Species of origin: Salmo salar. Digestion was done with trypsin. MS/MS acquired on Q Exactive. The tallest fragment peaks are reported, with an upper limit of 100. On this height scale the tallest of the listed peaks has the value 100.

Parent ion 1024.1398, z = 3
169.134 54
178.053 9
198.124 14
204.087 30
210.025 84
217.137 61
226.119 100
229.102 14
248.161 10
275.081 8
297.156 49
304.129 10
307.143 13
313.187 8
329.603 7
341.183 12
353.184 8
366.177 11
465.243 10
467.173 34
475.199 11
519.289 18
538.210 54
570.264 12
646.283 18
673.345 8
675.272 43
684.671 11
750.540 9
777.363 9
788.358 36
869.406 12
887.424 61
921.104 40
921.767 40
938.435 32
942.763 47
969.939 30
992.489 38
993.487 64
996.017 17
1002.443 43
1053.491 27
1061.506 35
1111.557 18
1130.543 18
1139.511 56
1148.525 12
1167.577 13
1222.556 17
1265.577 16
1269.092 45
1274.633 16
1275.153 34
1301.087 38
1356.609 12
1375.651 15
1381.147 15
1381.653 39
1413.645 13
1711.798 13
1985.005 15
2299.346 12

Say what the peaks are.
307.143 y2
467.173 y3
538.210 y4
675.272 y5
788.358 y6
887.424 y7
1002.443 y8
1139.511 y9
570.264 y9++
969.939 y16++
1148.525 y19++
1265.577 y21++
1301.087 y22++
1413.645 y24++
942.763 y24+++
1269.092 y22-CH4SO++
1356.609 y23-NH3++
217.137 a2
297.156 int. PQA
646.283 int. PQASFD

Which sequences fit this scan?
IMPQASFDQ(deam)LHM(ox)VSETVHDVLHAC(cam)C(cam)K - good